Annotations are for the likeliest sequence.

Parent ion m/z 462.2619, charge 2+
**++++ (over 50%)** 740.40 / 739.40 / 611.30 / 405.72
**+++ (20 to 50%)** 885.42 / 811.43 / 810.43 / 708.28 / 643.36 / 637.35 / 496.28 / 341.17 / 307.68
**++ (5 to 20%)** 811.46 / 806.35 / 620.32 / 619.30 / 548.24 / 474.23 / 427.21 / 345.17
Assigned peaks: {"496.28": "y4", "611.30": "y5", "739.40": "y6", "810.43": "y7", "405.72": "y7²⁺", "811.43": "y7 isotope"}
Peptide: IAKDFTTK
Probability correct: 0.99
Other candidates: n/a
Error: -3.4 ppm
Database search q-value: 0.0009
Protein: Signal recognition particle protein (ffh, A0A1M5KVF0)
Measured neutral mass: 922.509 Da
Order taken from the database: F5-K8

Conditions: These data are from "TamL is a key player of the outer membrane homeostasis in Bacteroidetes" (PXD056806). Origin (species): Flavobacterium johnsoniae. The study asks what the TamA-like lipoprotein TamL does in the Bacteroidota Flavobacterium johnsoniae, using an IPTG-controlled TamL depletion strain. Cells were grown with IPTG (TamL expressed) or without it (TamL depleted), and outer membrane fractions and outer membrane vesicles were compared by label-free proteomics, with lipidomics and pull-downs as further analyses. Conditions of this sample: medium: CYE medium. Digestion of the proteins employed trypsin. Instrument for these spectra: timsTOF Pro.